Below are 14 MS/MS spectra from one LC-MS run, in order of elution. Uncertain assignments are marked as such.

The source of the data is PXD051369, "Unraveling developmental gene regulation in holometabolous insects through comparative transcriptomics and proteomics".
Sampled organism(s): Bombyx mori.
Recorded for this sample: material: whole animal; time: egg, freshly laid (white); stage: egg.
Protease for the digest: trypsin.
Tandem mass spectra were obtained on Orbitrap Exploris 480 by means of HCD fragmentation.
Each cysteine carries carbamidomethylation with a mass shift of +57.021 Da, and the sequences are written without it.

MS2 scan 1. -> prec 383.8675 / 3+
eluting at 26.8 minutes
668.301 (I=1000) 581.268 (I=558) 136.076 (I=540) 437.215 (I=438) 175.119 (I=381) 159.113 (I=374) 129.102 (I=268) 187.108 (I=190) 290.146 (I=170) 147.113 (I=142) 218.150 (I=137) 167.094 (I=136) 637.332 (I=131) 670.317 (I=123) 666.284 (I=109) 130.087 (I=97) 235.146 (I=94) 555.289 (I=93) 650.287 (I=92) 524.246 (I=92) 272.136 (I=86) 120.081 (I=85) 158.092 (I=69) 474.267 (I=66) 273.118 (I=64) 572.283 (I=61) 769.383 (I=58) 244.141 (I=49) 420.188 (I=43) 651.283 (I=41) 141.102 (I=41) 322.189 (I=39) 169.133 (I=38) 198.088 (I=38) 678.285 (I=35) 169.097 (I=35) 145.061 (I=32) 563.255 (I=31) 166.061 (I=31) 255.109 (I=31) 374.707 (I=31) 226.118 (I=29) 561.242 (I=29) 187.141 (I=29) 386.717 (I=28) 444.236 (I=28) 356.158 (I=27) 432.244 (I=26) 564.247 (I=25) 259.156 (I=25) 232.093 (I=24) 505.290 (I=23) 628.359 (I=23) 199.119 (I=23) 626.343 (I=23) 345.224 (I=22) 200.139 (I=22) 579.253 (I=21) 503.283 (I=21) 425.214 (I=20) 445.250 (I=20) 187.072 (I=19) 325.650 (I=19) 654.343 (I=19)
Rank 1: YVDSRPVDAK
Conf.: 0.99
Fragment matches:
ion	m/z
y1-18	129.10
y1-17	130.09
imm Y	136.08
y1	147.11
y3^2	167.09
y2-18	200.14
y2	218.15
a2	235.15
y7^2	386.72
y4	432.24
y8^2	444.24

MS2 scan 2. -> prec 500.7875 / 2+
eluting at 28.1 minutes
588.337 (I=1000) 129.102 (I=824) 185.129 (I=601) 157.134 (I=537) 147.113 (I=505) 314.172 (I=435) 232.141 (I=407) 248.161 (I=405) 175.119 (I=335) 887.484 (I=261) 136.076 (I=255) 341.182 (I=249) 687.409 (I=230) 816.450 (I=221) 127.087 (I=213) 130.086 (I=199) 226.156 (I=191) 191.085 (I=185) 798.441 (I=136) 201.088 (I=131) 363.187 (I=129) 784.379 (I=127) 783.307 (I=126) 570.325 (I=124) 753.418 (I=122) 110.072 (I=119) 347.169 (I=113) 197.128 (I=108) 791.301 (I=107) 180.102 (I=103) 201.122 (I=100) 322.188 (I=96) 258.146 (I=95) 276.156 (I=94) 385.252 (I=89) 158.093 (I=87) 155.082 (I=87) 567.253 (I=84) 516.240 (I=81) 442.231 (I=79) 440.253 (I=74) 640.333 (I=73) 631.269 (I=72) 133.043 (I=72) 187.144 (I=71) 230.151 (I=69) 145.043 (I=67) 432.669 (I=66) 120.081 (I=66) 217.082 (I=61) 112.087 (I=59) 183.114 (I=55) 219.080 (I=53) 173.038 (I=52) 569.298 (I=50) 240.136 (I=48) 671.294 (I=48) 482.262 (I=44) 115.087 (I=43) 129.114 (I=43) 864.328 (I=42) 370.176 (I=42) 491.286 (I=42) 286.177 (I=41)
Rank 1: LAEVPKDTK
Conf.: 0.99
Fragment matches:
ion	m/z
y1-18	129.10
y1-17	130.09
y1	147.11
a2	157.13
b2	185.13
internal VP	197.13
internal AE	201.09
internal DT	217.08
internal PK	226.16
y2-18	230.15
y2	248.16
a3	286.18
b3	314.17
internal PKD	341.18
y3	363.19
internal VPKD	440.25
internal PKDT	442.23
y4	491.29
y5-18	570.33
y5	588.34
y6	687.41
b7	753.42
y7-18	798.44
y7	816.45
y8	887.48

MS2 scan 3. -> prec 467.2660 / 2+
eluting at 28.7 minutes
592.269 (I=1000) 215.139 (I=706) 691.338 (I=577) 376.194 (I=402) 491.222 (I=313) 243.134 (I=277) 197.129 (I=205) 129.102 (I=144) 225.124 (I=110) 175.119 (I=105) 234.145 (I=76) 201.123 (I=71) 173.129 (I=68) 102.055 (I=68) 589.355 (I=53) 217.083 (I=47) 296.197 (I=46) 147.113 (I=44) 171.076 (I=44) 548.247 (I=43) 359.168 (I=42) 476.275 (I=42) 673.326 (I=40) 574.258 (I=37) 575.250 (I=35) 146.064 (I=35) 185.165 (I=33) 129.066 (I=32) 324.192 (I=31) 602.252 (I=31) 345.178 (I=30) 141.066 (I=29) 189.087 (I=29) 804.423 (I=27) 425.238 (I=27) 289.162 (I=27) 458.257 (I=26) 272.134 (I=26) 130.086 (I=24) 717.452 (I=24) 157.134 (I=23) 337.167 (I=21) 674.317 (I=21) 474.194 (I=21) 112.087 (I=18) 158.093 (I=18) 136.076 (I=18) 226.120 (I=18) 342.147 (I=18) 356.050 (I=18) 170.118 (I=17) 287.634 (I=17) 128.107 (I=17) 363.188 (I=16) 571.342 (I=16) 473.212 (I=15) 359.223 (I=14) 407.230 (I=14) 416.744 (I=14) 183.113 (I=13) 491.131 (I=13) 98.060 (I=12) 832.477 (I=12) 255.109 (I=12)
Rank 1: TDKLLESK
Conf.: 0.90
Fragment matches:
ion	m/z
imm E	102.06
y1-18	129.10
y1-17	130.09
y1	147.11
a2	189.09
b2	217.08
y2	234.15
b3	345.18
y6^2	359.22
y3	363.19
y7^2	416.74
b4	458.26
y4	476.28
b5	571.34
y5	589.36
y6	717.45
y7	832.48

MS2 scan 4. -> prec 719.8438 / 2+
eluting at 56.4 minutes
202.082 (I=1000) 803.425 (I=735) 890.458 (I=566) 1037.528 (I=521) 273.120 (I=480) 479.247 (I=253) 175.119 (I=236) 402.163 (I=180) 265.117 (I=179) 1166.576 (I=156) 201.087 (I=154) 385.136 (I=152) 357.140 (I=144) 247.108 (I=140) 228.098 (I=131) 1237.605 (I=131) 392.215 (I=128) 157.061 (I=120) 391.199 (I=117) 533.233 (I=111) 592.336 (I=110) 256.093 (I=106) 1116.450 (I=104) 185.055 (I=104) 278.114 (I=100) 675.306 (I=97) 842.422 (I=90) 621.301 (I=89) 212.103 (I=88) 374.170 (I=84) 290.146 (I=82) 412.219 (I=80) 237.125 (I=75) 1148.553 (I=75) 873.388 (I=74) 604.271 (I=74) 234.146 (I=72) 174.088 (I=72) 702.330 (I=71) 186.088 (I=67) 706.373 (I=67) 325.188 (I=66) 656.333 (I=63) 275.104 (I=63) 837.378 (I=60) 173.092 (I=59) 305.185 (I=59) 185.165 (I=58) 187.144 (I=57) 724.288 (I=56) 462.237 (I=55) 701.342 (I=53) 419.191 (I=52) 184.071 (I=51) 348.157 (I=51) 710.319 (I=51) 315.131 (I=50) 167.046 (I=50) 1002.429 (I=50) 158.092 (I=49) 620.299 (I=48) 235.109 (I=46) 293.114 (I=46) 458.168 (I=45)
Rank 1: SNAEFSPNLSSASK
Conf.: 0.99
Fragment matches:
ion	m/z
internal NA-28	158.09
internal AE-28	173.09
a2	174.09
b2-18	184.07
b2-17	185.06
internal NA	186.09
internal AE	201.09
b2	202.08
internal PN	212.10
y2	234.15
internal FS	235.11
b3-17	256.09
b3	273.12
y3	305.19
internal NAE	315.13
internal PNL	325.19
internal AEF	348.16
a4	374.17
b4-17	385.14
y4	392.22
b4	402.16
internal SPNL	412.22
y5	479.25
y6	592.34
y7	706.37
y8	803.43
y9	890.46
y10	1037.53
y11-18	1148.55
y11	1166.58
y12	1237.61

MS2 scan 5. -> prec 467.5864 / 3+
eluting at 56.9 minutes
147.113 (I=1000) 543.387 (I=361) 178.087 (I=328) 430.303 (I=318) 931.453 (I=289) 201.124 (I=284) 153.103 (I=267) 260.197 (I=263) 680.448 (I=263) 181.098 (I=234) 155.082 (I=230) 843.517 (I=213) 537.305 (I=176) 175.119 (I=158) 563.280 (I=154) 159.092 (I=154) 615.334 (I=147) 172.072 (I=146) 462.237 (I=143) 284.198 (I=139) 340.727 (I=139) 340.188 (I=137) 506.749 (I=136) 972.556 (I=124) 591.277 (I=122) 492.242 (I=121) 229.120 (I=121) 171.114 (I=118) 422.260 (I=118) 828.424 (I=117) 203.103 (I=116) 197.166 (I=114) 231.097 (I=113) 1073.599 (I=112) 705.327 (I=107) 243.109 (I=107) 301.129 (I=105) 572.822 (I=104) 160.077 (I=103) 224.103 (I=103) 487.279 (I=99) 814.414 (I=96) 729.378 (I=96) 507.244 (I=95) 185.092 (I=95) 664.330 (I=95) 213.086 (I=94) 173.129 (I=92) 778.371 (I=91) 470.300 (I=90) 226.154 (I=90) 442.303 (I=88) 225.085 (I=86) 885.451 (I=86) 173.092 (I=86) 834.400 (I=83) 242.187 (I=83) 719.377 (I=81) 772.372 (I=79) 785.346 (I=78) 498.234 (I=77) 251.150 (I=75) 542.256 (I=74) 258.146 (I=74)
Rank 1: KLDIPDKEWEK
Conf.: 0.99
Fragment matches:
ion	m/z
y1	147.11
imm W	159.09
b2	242.19
y2-18	258.15
b3-17	340.19
a4	442.30
y3	462.24
b4	470.30
y4	591.28
y5	719.38
internal PDKEWE	785.35
y6	834.40
y7	931.45

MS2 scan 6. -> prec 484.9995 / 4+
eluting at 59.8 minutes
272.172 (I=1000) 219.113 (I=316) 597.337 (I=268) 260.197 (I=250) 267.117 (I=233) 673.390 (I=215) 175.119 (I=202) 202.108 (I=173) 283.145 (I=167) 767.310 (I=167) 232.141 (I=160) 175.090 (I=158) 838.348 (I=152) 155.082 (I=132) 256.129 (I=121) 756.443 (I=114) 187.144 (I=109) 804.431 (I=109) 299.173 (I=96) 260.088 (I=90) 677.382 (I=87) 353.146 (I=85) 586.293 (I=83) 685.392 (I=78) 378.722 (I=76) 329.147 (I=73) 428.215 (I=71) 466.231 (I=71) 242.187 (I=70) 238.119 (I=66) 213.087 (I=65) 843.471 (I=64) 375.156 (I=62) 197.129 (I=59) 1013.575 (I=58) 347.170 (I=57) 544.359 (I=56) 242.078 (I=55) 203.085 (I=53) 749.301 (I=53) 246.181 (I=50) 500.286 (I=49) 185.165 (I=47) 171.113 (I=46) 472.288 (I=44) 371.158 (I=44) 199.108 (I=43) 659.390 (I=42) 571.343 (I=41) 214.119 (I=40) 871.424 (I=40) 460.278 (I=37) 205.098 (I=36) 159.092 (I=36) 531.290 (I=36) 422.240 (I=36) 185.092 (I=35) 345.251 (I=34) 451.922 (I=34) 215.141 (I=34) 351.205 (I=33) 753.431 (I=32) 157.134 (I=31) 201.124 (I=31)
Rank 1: YFGTDPDKGLSPDQIKR
Conf.: 0.99
Fragment matches:
ion	m/z
y1	175.12
a2	283.15
y6^2	378.72
y7^2	422.24
y12^3	451.92
y4	544.36
y10^2	571.34
y5	659.39
y12^2	677.38
y6	756.44
y7	843.47
y9	1013.58

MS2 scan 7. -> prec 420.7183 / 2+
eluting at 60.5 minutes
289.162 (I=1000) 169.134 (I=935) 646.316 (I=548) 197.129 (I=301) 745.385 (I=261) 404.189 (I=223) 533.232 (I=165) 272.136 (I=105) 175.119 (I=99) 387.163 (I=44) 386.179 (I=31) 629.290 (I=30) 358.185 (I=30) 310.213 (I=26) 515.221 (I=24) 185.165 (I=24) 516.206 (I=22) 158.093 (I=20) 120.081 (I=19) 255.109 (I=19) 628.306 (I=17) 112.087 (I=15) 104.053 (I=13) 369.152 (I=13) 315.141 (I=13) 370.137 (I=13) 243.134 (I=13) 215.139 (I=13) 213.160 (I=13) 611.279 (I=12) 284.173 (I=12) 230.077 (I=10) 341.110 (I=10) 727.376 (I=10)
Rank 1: MNFLTSK
Conf.: 0.60
Alternative assignments: something unlisted (prob. 0.40)
Fragment matches:
ion	m/z
imm M	104.05
imm F	120.08

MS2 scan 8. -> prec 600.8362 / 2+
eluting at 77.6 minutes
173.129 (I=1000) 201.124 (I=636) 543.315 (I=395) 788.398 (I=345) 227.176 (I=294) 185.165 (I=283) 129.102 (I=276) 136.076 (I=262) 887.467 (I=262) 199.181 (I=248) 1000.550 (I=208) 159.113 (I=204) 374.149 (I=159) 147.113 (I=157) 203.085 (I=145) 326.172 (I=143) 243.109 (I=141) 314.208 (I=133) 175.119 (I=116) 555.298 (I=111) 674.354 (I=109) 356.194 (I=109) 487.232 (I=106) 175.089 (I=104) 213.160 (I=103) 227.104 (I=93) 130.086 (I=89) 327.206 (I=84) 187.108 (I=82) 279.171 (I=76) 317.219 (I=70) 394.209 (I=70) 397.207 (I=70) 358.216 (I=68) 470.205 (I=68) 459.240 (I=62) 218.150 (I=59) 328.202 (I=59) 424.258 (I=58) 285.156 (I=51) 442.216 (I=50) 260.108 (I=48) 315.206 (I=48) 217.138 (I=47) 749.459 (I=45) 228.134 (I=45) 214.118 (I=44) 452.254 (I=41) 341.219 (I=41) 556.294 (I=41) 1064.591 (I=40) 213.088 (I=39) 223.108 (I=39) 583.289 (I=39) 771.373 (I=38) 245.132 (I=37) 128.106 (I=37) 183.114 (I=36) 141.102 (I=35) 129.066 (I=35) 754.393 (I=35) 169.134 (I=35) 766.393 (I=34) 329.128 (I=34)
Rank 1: TVIVNMPEVAK
Conf.: 0.99
Fragment matches:
ion	m/z
y1-18	129.10
y1-17	130.09
y1	147.11
a2	173.13
b2-18	183.11
internal VI-28	185.17
b2	201.12
internal VI	213.16
internal VN	214.12
y2	218.15
internal PE	227.10
b3	314.21
y3	317.22
internal PEV	326.17
internal IVN	327.21
internal PEVA	397.21
internal VNMP	442.22
y5	543.32
y6	674.35
y7-17	771.37
y7	788.40
y8	887.47
y9	1000.55

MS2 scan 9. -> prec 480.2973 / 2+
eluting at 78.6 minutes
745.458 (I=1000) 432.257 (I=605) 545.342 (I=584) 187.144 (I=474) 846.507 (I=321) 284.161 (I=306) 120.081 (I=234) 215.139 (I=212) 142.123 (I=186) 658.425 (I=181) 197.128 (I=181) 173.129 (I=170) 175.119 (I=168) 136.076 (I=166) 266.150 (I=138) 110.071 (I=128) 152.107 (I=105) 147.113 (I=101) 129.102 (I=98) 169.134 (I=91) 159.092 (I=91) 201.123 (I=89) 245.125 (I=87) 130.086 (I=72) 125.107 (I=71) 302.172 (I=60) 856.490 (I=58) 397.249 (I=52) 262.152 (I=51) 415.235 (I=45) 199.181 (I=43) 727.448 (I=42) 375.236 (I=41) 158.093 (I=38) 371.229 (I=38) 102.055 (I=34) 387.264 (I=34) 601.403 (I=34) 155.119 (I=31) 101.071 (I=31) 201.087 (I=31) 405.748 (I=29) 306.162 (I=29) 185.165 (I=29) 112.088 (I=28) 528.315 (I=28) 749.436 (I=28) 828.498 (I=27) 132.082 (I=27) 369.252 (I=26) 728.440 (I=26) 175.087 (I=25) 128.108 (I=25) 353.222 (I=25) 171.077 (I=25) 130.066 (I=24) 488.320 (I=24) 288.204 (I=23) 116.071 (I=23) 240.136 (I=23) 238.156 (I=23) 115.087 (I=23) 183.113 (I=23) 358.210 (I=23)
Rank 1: LTSLIGLSR
Conf.: 0.99
Fragment matches:
ion	m/z
imm R-17	112.09
y1-17	158.09
internal SL-28	173.13
y1	175.12
internal SL-18	183.11
a2	187.14
b2-18	197.13
internal SL	201.12
b2	215.14
y2-17	245.13
y2	262.15
b3-18	284.16
b3	302.17
y3-17	358.21
internal SLIG	371.23
y3	375.24
b4-18	397.25
y4-17	415.24
y4	432.26
y5-17	528.32
y5	545.34
y6	658.43
y7-18	727.45
y7	745.46
y8-18	828.50
y8	846.51

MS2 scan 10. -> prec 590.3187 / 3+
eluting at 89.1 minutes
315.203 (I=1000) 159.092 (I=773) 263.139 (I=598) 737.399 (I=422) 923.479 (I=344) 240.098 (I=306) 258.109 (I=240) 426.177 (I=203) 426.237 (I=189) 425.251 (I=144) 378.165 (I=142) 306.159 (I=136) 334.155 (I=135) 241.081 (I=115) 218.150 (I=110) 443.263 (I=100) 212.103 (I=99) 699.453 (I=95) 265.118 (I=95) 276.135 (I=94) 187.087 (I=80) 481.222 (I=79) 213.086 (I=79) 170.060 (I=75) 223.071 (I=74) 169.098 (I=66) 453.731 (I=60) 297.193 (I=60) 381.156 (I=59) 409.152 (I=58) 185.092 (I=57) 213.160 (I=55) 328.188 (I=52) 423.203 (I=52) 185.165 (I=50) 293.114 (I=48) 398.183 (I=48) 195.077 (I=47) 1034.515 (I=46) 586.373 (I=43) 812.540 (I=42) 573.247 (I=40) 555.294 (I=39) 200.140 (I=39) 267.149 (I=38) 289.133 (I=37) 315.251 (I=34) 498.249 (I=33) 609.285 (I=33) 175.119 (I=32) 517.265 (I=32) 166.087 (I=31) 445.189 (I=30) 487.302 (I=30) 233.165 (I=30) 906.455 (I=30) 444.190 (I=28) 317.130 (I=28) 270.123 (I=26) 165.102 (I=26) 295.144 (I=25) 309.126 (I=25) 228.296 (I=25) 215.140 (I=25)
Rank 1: YELENGNHIIVLAAGR
Conf.: 0.90
Fragment matches:
ion	m/z
y1	175.12
a2	265.12
b2	293.11
y5	487.30
y6	586.37
y7	699.45
y8	812.54
Likely also present: EQWFFQPAK/2 at m/z 590.79, with y2 218.15, b2 258.11, y3 315.20, y4 443.26, b3 444.19, y6 737.40, y7 923.48

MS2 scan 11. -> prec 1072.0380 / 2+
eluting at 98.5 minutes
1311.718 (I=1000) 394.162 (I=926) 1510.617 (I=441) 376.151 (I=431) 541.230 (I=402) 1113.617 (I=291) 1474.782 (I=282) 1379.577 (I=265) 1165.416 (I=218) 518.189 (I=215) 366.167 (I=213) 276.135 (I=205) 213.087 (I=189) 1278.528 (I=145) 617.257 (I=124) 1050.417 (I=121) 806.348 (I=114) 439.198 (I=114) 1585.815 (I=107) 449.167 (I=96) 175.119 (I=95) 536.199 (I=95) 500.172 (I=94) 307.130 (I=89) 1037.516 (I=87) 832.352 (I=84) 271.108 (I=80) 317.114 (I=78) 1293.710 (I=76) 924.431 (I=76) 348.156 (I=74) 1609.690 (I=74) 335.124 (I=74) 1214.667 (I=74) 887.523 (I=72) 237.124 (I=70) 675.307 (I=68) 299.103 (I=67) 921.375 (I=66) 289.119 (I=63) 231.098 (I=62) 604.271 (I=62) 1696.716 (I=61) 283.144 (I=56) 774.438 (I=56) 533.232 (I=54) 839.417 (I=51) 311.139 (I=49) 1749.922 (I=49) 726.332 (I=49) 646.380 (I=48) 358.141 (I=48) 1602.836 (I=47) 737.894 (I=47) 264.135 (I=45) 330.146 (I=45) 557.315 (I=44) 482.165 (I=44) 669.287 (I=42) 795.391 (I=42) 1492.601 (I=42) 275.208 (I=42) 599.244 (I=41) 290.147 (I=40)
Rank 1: [Acetyl]-STYFQYPTPELQEELKK
Conf.: 0.99
Fragment matches:
ion	m/z
b2-18	213.09
b2	231.10
y2	275.21
internal FQ	276.14
internal YF-28	283.14
internal YF	311.14
a3	366.17
b3-18	376.15
b3	394.16
internal YFQ	439.20
b4	541.23
y9^2	557.32
y5	646.38
b5	669.29
internal PELQEE	726.33
y12^2	737.89
y6	774.44
b6	832.35
y7	887.52
y9	1113.62
y10	1214.67
y11-18	1293.71
y11	1311.72
y12	1474.78
y13-17	1585.82
y13	1602.84
y14	1749.92

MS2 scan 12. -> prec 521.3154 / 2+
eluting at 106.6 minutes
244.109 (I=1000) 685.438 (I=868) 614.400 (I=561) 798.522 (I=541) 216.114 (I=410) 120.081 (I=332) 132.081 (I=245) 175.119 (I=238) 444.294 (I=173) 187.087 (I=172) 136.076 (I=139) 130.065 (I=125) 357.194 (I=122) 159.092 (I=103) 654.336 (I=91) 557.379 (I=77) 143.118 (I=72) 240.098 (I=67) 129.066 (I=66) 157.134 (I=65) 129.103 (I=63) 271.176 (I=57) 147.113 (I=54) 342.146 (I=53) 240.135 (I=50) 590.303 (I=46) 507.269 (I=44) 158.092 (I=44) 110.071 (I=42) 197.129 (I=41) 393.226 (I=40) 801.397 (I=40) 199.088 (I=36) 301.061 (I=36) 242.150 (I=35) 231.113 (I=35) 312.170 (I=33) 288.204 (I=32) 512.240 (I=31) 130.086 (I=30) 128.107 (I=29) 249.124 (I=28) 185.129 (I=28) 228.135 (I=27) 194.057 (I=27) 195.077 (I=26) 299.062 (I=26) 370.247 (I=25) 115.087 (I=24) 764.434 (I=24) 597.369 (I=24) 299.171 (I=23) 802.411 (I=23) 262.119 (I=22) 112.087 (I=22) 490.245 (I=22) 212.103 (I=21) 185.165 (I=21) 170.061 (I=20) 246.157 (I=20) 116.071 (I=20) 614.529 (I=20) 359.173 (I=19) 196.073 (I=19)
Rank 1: GWLAGLGVLR
Conf.: 0.99
Fragment matches:
ion	m/z
imm R-17	112.09
internal AG	129.07
internal LA-28	157.13
y1-17	158.09
imm W	159.09
y1	175.12
internal LA	185.13
a2	216.11
internal GLG	228.14
internal LAG	242.15
b2	244.11
y2-17	271.18
y2	288.20
internal AGLG	299.17
b3	357.19
y3-17	370.25
y4	444.29
y5	557.38
y6-17	597.37
y6	614.40
y7	685.44
y8	798.52

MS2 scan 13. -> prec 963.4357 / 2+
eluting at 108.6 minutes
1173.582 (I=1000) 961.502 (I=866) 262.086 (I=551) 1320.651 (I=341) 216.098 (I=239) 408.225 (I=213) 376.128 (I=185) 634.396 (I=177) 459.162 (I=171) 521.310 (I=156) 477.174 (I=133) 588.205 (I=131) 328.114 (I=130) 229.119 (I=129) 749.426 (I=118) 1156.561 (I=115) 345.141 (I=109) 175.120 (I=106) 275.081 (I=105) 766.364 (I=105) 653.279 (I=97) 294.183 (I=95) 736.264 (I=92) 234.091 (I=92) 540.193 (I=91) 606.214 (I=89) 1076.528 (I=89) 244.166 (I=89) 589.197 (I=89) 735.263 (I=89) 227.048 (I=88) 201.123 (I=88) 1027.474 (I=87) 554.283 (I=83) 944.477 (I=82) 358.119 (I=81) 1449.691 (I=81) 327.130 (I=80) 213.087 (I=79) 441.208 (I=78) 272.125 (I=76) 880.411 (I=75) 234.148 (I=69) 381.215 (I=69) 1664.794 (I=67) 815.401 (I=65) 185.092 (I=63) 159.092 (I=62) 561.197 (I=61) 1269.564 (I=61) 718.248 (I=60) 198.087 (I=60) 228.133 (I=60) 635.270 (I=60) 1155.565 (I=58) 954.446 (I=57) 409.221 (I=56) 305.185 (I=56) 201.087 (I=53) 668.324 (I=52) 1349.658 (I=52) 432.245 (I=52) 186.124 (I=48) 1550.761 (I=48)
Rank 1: TCNTEFPDPDDLLNFK
Conf.: 0.99
Fragment matches:
ion	m/z
internal PD-28	185.09
internal NT-18	198.09
internal DL-28	201.12
internal PD	213.09
internal NT	216.10
internal LN	228.13
internal DL	229.12
a2	234.09
b2	262.09
internal CN	275.08
y2	294.18
internal NTE-18	327.13
internal DPD	328.11
internal NTE	345.14
b3-18	358.12
b3	376.13
y3	408.23
b4-18	459.16
b4	477.17
y4	521.31
internal PDPDD	540.19
internal PDDLL	554.28
b5-18	588.21
b5-17	589.20
b5	606.21
y5	634.40
internal PDPDDL	653.28
internal PDDLLN	668.32
b6-17	736.26
y6	749.43
y8-17	944.48
y8	961.50
y9	1076.53
y10-18	1155.57
y10-17	1156.56
y10	1173.58
y11	1320.65
y12	1449.69
y13	1550.76
y14	1664.79

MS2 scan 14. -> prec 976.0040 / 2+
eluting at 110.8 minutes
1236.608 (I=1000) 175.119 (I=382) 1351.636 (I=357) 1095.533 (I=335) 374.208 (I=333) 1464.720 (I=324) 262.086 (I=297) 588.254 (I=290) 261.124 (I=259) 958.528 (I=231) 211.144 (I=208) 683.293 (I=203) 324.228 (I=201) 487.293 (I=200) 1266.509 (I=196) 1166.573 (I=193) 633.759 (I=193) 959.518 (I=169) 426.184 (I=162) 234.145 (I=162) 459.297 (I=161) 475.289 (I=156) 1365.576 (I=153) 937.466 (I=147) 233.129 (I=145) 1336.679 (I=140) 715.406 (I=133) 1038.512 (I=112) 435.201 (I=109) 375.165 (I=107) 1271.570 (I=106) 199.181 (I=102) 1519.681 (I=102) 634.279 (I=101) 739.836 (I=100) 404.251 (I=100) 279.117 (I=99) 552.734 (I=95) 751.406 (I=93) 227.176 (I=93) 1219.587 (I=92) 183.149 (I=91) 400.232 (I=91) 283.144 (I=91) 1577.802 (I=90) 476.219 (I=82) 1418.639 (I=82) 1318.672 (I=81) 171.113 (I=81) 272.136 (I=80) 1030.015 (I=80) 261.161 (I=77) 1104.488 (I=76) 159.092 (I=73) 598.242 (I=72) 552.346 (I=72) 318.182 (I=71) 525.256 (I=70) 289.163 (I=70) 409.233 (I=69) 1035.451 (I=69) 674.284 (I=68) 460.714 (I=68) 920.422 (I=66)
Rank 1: YPLIIDPSGQATEFIMR
Conf.: 0.90
Fragment matches:
ion	m/z
y1	175.12
a2	233.13
b2	261.12
internal PLI	324.23
b3	374.21
a4	459.30
b4	487.29
b6	715.41
y11-17	1219.59
y11	1236.61
y12	1351.64
y13	1464.72
y14	1577.80
Likely also present: NM[Oxidation]ITGTSQADCAVLIVAAGTGEFEAGISK/3 at m/z 976.47, with y2 234.15, b2 262.09, y4 404.25, y5 475.29, b4 476.22, y7 751.41, b9 920.42, y9 937.47, b10 1035.45, y10 1038.51, y11 1095.53, y12 1166.57, b12 1266.51, y14 1336.68, b13 1365.58